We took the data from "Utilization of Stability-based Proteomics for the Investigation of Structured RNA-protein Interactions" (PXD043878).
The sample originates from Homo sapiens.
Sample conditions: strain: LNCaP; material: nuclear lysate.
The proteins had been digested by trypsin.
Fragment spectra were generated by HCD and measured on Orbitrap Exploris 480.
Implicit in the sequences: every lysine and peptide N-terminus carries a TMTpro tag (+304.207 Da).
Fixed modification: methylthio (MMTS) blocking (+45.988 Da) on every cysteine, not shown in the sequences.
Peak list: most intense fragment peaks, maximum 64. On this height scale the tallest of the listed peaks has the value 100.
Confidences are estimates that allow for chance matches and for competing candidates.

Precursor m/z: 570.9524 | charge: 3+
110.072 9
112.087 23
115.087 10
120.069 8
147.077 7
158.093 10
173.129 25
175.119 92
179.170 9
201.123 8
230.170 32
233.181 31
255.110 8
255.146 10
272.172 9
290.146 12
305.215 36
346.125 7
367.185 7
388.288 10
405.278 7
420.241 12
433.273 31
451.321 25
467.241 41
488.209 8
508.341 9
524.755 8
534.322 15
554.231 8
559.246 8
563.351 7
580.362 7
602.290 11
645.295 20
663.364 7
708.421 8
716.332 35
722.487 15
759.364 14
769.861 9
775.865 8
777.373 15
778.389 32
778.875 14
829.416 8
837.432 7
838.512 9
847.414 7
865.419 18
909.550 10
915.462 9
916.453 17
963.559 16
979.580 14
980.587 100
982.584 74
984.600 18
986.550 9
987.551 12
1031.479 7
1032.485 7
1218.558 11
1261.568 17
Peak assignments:
  175.119 y1+ +R
  290.146 y2+ +D
  367.185 y6++
  467.241 y8++ +SL
  524.755 y9++ +D
  433.273 b1+ +Q
  534.322 b2+ +T
  663.364 b3+ +E
  778.389 b4+ +D
  865.419 b5+ +S
  158.093 y1-NH3+
  645.295 y5-NH3+
  716.332 y6-NH3+
  829.416 y7-NH3+
  915.462 y8-H2O+
  916.453 y8-NH3+
  1031.479 y9-NH3+
  1261.568 y11-NH3+
  847.414 b5-H2O+
  405.278 a1+
  837.432 a5+
  346.125 int. TED
  488.209 int. SERD
  112.087 immonium R-NH3
  305.215 intact tag
  1032.485 y9-NH3+ 13C
Best hit: QTEDSLASERDR
Reliability: 99%
Chemical formula: C62[13C]7H116N20[15N]2O28 | Calculated mass: 1709.8505 Da | Explained intensity: 44% | Bonds covered: 8 of 11 | Protein: Kinectin (KTN1, Q86UP2)